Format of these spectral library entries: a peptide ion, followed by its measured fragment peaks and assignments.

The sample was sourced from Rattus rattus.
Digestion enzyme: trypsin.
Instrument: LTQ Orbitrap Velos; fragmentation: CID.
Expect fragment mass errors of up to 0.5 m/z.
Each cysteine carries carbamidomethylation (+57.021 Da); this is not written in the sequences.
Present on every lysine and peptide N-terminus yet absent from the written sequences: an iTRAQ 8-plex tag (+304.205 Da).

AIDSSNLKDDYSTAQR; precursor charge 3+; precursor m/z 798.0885
376.35	22	b1
475.46	5	y4
489.43	11	b2
562.40	7	y5
604.43	36	b3
605.50	10	b3 isotope
614.11	8	?
719.53	8	b8++
720.42	4	?
725.46	62	y6
726.47	20	y6 isotope
727.55	4	?
737.50	4	?
750.90	6	y10++
766.27	5	?
834.64	33	b10++
835.75	5	?
840.48	30	y7
841.41	14	y7 isotope
886.41	6	?
887.24	5	?
892.59	8	b6
895.26	50	y13++
896.17	8	?
916.27	5	b11++
937.53	4	y8-H2O
950.70	6	b12-H2O++
952.63	12	y14++
955.44	15	y8
956.51	8	y8 isotope
994.81	4	?
1005.45	9	?
1009.33	27	y15++
1010.16	7	?
1035.84	9	?
1036.73	11	b14-H2O++
1044.83	100	?
1045.65	28	?
1064.66	7	?
1065.69	4	?
1077.83	6	?
1078.80	3	?
1085.95	8	?
1086.83	14	?
1087.84	33	?
1088.64	6	?
1110.28	4	?
1113.90	7	?
1114.91	12	?
1115.94	9	?
1116.97	8	?
1117.84	6	?
1123.10	7	?
1123.92	11	?
1124.79	11	?
1125.61	5	?
1126.43	11	?
1127.15	4	?
1177.39	4	?
1248.77	4	?
1363.76	7	?
1364.78	4	?
1484.64	5	?
1485.80	4	?
Posterior probability: 0.99

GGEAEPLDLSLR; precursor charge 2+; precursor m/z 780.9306
326.33	5	?
362.37	13	b1
419.37	10	b2
451.44	5	?
470.38	6	y4-H2O
471.40	6	?
488.39	95	y4
489.38	23	y4 isotope
508.36	8	?
520.34	8	a3
548.30	35	b3
549.30	7	b3 isotope
603.35	7	y5
619.26	24	b4
620.27	5	b4 isotope
651.45	5	?
652.34	6	?
666.35	4	?
720.22	13	a5
728.18	8	?
747.35	5	?
748.26	83	b5
749.25	23	b5 isotope
795.50	5	y7-H2O
796.32	5	y7-NH3
813.29	80	y7
814.29	35	y7 isotope
815.29	5	?
909.33	5	?
942.26	11	y8
943.28	5	y8 isotope
958.23	8	?
1013.23	29	y9
1014.24	20	y9 isotope
1015.23	5	?
1062.51	4	?
1073.11	55	?
1074.06	51	?
1075.02	15	?
1142.99	5	?
1186.61	6	b9
1199.69	18	y11
1200.77	10	y11 isotope
1238.64	5	?
1239.69	4	?
1256.09	23	?
1256.76	100	?
1257.69	74	?
1258.66	16	?
1340.71	6	?
1341.77	5	?
1342.71	14	?
1343.73	9	?
1396.77	6	?
1398.74	6	?
1400.73	5	?
1412.68	4	?
1414.75	7	?
1415.77	5	?
1416.76	10	?
1417.77	6	?
1418.71	8	?
1419.78	5	?
1420.78	4	?
Posterior probability: 0.99

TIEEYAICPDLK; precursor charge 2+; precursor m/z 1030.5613
388.33	22	?
406.36	13	b1
451.39	28	y1
501.40	11	b2-H2O
519.37	19	b2
564.45	84	y2
565.41	18	y2 isotope
648.48	37	b3
649.48	9	b3 isotope
679.52	9	y3
749.57	9	a4
776.61	71	y4
777.55	81	b4
778.56	19	b4 isotope
912.57	17	a5
919.59	19	y5-NH3
922.59	8	b5-H2O
936.63	91	y5
937.64	34	y5 isotope
938.72	8	?
939.72	8	?
940.61	94	b5
941.61	36	b5 isotope
983.65	10	a6
993.62	16	b6-H2O
1049.72	26	y6
1050.71	14	y6 isotope
1096.63	10	?
1106.68	11	b7-H2O
1120.69	37	y7
1121.74	23	y7 isotope
1122.93	8	?
1123.81	8	?
1124.71	100	b7
1125.68	50	b7 isotope
1126.63	14	?
1193.67	22	?
1194.70	13	?
1256.70	10	a8
1267.63	11	?
1283.73	35	y8
1284.69	78	b8
1285.69	38	b8 isotope
1286.72	13	?
1412.72	18	y9
1413.73	14	y9 isotope
1496.75	54	b10
1497.76	40	b10 isotope
1498.75	16	?
1541.83	18	y10
1542.79	14	y10 isotope
1609.77	17	b11
1610.78	13	b11 isotope
1626.83	8	?
1654.80	16	?
1655.84	14	?
1737.87	9	?
1755.93	78	?
1756.93	68	?
1757.90	34	?
1841.13	9	?
1842.01	18	?
1842.98	15	?
1844.08	9	?
Posterior probability: 0.99